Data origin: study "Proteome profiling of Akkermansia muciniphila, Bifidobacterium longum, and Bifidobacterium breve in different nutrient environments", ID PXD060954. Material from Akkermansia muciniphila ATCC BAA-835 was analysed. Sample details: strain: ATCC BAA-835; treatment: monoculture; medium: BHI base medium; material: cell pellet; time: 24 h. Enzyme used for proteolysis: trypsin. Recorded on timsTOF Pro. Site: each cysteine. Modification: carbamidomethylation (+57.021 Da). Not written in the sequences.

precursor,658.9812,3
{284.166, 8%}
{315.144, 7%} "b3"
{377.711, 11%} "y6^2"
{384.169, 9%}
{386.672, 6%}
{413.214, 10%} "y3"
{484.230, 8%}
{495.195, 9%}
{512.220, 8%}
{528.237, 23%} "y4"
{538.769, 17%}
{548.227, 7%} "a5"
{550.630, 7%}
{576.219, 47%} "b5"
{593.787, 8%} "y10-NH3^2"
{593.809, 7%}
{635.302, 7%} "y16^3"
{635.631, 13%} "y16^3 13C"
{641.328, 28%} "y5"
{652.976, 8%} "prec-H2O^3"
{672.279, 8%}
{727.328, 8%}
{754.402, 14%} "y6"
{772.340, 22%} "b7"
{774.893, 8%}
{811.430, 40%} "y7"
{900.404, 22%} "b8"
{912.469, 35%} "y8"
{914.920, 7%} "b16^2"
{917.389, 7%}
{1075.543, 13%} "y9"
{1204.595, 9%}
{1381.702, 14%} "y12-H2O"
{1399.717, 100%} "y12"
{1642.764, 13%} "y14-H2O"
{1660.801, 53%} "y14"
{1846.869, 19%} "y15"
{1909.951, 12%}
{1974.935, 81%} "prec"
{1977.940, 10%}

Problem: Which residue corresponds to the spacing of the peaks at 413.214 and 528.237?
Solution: The gap is 115.023, which matches aspartate (D), residue mass 115.027.

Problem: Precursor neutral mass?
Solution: It comes to 1973.922 Da, via (m/z − 1.00728) × 3.

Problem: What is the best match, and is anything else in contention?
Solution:
  AGWNM(+15.99)PVQYTGILDEHK - highly likely